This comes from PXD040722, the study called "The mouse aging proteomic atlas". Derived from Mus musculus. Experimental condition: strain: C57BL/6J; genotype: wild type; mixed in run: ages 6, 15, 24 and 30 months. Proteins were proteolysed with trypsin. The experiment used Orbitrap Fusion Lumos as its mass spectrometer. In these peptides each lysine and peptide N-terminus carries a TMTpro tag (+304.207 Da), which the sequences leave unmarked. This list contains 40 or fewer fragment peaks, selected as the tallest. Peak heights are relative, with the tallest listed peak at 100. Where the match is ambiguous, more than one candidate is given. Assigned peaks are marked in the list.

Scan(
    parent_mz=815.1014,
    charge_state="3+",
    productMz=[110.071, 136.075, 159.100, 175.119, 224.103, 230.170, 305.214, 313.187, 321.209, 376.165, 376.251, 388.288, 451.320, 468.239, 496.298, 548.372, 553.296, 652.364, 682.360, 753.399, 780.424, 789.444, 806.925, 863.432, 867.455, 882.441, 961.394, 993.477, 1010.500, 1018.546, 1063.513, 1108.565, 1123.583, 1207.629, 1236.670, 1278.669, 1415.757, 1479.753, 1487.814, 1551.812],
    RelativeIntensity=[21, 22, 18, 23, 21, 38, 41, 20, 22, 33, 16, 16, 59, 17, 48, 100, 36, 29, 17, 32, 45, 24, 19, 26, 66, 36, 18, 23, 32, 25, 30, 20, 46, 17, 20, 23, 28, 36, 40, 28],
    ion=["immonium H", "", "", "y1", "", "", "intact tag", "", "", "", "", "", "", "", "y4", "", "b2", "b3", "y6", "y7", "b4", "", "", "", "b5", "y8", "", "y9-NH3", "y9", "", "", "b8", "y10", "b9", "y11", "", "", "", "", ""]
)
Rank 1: TM(ox)VQSPSGVILQEAADIHAR (99%)
Calculated mass: 2442.2861 Da | Error: -1.5 ppm | Intensity explained: 45% | Bond coverage: 13 of 19 | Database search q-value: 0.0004 | Protein: Desmoplakin (Dsp, E9Q557) | Neutral mass: 2442.282 Da | Order taken from the database: T1-M2, P6-G8, A15-D16, I17-A19